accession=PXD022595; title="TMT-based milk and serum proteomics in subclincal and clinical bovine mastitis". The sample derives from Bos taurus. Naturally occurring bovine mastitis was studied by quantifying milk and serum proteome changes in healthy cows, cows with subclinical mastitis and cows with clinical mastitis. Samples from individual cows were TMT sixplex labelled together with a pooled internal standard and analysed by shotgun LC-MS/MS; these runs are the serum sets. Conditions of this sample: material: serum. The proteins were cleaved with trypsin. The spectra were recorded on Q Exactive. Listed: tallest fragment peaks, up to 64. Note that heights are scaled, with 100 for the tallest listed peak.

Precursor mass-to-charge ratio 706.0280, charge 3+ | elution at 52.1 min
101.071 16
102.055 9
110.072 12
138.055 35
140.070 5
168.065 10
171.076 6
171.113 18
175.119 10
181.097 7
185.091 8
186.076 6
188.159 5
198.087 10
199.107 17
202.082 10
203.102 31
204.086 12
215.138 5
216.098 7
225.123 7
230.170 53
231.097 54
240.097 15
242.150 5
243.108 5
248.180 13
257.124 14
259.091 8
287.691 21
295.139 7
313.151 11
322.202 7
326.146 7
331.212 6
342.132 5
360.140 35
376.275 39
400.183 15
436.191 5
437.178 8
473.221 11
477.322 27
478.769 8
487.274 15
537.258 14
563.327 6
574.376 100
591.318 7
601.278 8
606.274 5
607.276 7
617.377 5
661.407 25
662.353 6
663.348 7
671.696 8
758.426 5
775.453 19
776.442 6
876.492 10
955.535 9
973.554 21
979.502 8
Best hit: TEELQQQNTAPTNSPTK[TMT6plex]
Match confidence: 0.99
Elemental formula: C85[13C]4H147N24[15N]O34
Error: -1.2 ppm
Explained intensity: 74%
Bond coverage: 11 of 16
Protein match: Fetuin-B (FETUB, Q58D62)
Protein positions: 284-300
Taxon: Bos taurus
Neutral mass: 2115.062 Da
Order taken from the database: T1-E2, Q6-A10
Peak assignments:
101.071 → imm(Q)
102.055 → imm(E)
171.113 → int PT-28
181.097 → int PT-18
185.091 → int SP
198.087 → int NT-18
199.107 → int PT
202.082 → int NS
203.102 → a2
216.098 → int NT
230.170 → cleaved tag
231.097 → b2
242.150 → int LQ
243.108 → int QN
257.124 → int QQ
259.091 → int EE
287.691 → y3(2+)
295.139 → int PTN-18
313.151 → int PTN
322.202 → y4-18(2+)
331.212 → y4(2+)
342.132 → b3-18
360.140 → b3
376.275 → y1
400.183 → int PTNS
473.221 → b4
477.322 → y2
478.769 → y7-17(2+)
487.274 → y7(2+)
574.376 → y3
601.278 → b5
661.407 → y4
758.426 → y5-17
775.453 → y5
876.492 → y6
955.535 → y7-18
973.554 → y7